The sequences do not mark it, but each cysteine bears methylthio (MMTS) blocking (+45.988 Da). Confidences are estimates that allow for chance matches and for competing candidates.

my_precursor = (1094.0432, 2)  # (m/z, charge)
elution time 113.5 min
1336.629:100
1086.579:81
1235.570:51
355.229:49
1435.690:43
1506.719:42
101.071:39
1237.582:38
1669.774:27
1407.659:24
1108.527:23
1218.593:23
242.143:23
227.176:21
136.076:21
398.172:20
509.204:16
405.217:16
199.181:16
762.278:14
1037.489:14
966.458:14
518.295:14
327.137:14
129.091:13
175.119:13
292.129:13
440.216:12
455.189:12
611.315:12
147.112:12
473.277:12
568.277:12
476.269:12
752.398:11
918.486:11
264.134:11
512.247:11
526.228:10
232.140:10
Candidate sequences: {"ILQYYAVTCPASQQVETVK": 0.99}
Modifications: only the fixed ones
Formula: C97H155N23O30S2
Intensity explained: 71%
Bonds covered: 12 of 18
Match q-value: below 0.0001
Protein match: Unconventional myosin-Ic (MYO1C, Q5ZLA6)
Position in protein: 118-136
Precursor neutral mass: 2186.072 Da
Order not shown by the fragments: P10-A11, S12-V15, E16-V18
Annotated peaks:
* 101.071 = imm Q
* 136.076 = imm Y
* 147.112 = y1
* 199.181 = a2
* 227.176 = b2
* 264.134 = QY-28 internal
* 292.129 = QY internal
* 355.229 = b3
* 398.172 = YYA internal
* 455.189 = QYY internal
* 476.269 = y4
* 512.247 = PASQQ internal
* 518.295 = b4
* 526.228 = QYYA internal
* 568.277 = LQYY internal
* 611.315 = PASQQV internal
* 752.398 = b6
* 918.486 = y8
* 1037.489 = y18^2
* 1086.579 = y10
* 1235.570 = y11
* 1336.629 = y12
* 1435.690 = y13
* 1506.719 = y14
* 1669.774 = y15

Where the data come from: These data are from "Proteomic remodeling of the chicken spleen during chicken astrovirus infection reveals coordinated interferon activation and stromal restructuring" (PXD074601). Source species: Gallus gallus. Recorded for this sample: strain: specific-pathogen-free White Leghorn; material: spleen; time: 4 days post-infection. Digested with trypsin. Spectra were acquired on Q Exactive.